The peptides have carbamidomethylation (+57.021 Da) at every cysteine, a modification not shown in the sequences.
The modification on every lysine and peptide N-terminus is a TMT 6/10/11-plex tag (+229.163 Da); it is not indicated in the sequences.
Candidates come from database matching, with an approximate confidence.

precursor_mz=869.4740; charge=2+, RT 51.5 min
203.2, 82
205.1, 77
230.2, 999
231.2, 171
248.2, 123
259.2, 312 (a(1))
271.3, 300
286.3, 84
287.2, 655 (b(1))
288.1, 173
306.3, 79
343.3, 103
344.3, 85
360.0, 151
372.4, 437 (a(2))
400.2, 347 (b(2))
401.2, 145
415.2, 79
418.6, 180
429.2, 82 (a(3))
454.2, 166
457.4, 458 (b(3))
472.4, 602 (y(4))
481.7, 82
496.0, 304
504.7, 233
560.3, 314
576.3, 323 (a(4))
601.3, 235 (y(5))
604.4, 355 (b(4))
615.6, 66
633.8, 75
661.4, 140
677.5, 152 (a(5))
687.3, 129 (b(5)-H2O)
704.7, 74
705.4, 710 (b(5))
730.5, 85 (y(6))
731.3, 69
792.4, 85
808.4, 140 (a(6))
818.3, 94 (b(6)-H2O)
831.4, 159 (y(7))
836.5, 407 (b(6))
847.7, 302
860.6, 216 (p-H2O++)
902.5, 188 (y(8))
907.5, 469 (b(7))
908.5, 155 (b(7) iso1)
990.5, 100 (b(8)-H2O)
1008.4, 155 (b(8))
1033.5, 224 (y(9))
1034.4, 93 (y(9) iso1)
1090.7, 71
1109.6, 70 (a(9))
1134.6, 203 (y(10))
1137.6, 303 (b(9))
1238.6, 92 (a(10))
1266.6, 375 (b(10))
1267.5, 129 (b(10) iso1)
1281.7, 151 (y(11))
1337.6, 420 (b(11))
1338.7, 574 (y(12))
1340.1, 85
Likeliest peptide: GLGFTMATEEAIIR
P(correct): 0.99
Not ruled out: none close
Modifications: only the fixed ones
Chemical formula: C74[13C]4H129N18[15N]O23S
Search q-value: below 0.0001
Protein match: Major vault protein (Mvp, Q3THX5)
Position in protein: 5-18
Taxon: Mus musculus
Residues whose order the peaks leave open: I12-R14

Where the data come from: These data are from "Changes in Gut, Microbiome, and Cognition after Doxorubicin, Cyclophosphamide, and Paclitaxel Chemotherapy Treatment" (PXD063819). Species sampled: Mus musculus. Digested with trypsin. Mass spectrometer: Orbitrap Eclipse. Fragment m/z values are accurate only to about 0.5.